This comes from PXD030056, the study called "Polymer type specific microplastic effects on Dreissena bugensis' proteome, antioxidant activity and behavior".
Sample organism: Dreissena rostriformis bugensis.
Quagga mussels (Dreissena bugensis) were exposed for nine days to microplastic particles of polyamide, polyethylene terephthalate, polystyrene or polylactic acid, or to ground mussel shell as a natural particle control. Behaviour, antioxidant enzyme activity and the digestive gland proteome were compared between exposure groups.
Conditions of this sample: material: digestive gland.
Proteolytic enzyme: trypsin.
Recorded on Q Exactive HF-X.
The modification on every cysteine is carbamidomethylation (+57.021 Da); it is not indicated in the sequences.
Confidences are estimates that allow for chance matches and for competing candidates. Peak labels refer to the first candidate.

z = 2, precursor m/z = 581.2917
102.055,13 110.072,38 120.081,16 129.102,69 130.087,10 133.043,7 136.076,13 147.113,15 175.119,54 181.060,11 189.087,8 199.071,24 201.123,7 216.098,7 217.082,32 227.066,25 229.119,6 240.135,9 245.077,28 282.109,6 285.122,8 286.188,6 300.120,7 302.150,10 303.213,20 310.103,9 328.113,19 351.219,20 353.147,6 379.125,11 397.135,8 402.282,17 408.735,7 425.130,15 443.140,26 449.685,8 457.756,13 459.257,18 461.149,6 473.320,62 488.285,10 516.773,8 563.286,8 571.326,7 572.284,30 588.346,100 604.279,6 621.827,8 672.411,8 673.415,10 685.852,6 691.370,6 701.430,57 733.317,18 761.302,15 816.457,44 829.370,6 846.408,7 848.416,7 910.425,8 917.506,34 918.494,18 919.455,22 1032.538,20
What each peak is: 175.119 y1 | 303.213 y2 | 402.282 y3 | 473.320 y4 | 588.346 y5 | 701.430 y6 | 351.219 y6(2+) | 816.457 y7 | 408.735 y7(2+) | 917.506 y8 | 459.257 y8(2+) | 1032.538 y9 | 516.773 y9(2+) | 245.077 b2 | 461.149 b4 | 286.188 y2-NH3 | 571.326 y5-NH3 | 227.066 b2-H2O | 328.113 b3-H2O | 443.140 b4-H2O | 102.055 a1 | 217.082 a2 | 572.284 precursor-H2O(2+) | 201.123 int(DL-CO) | 229.119 int(DL)
Leading candidate: EDTDLDAVKR
Confidence: confident
Runners-up: none
Mods: none | Molecular formula: C47H80N14O20 | Calculated monoisotopic mass: 1160.5673 Da | Error: +1.3 ppm | Bonds covered: 9 of 9 | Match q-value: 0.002 | Protein match: Endoplasmic reticulum transmembrane protein (DPMN_005092, A0A9D4MSU0) | Location: 164-173 | Specificity: one end was not made by the enzyme